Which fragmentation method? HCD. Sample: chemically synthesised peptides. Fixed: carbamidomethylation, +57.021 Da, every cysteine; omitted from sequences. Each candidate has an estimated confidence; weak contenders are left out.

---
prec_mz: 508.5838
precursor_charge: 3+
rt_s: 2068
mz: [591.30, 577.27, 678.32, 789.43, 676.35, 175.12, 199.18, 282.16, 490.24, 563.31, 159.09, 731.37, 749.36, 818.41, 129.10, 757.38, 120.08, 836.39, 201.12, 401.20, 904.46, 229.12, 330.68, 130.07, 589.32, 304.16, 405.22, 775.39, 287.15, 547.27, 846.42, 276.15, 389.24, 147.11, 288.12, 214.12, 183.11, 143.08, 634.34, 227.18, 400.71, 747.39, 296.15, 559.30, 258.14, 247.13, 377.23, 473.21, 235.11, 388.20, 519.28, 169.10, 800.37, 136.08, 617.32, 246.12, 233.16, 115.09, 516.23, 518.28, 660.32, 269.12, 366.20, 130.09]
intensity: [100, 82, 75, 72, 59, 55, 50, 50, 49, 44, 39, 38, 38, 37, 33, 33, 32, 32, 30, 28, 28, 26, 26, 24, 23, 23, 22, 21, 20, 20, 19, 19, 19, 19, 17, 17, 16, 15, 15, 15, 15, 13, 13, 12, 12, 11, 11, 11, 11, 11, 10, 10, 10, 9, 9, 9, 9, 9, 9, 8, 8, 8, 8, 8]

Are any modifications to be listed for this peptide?
No modifications to list.

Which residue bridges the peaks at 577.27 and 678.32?
The spacing of 101.05 matches threonine (T), whose residue mass is 101.05.

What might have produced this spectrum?
FRTWPSATSWER
Chance of being right: 0.99

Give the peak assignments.
175.12,y1 +R
304.16,y2 +E
490.24,y3 +W
577.27,y4 +S
678.32,y5 +T
749.36,y6 +A
836.39,y7 +S
405.22,b3 +FRT
591.30,b4 +W
296.15,b4 2+
775.39,b6 +PS
388.20,b6 2+
846.42,b7 +A
473.21,y3-NH3
287.15,b2-NH3
757.38,b6-H2O
377.23,a3
563.31,a4
747.39,a6
120.08,imm. F
159.09,imm. W

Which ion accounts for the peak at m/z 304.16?
That's y2 at m/z 304.16, in other words the last 2 residues (ER), charge 1+.

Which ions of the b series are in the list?
b3, b4, b6 and b7.